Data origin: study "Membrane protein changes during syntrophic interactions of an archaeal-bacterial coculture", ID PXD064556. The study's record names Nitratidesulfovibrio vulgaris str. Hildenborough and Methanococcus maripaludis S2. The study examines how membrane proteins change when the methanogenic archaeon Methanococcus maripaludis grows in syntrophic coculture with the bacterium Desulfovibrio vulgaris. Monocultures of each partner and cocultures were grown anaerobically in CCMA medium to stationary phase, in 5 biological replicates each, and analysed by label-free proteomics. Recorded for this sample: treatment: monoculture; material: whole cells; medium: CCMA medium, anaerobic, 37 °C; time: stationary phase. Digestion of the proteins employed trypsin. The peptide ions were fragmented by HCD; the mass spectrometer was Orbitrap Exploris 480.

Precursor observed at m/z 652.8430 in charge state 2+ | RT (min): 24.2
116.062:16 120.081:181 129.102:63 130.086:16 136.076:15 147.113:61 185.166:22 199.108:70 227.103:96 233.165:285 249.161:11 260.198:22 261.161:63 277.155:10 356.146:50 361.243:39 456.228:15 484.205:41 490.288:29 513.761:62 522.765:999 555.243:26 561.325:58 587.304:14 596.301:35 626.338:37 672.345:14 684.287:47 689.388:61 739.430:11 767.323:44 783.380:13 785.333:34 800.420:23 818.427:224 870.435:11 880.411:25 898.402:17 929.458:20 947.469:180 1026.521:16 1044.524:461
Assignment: LFPEEQAETLK (weak, 50%); LFPEEQAETIK (weak, 50%)
Precursor neutral mass: 1303.671 Da
Fragment annotation (first sequence): 522.765 [y9(2+)]; 1044.524 [y9]; 233.165 [a2]; 818.427 [y7]; 120.081 [immonium F]; 947.469 [y8]; 227.103 [internal-PE]; 199.108 [internal-PE-CO]; 129.102 [y1-H2O]; 261.161 [b2]; 513.761 [y9-H2O(2+)]; 689.388 [y6]; 147.113 [y1]; 561.325 [y5]; 356.146 [internal-PEE]; 684.287 [internal-PEEQAE]; 484.205 [internal-PEEQ]; 361.243 [y3]; 596.301 [y10(2+)]; 490.288 [y4]; 555.243 [internal-PEEQA]; 800.420 [y7-H2O]; 260.198 [y2]; 929.458 [y8-H2O]; 1026.521 [y9-H2O]; 130.086 [y1-NH3]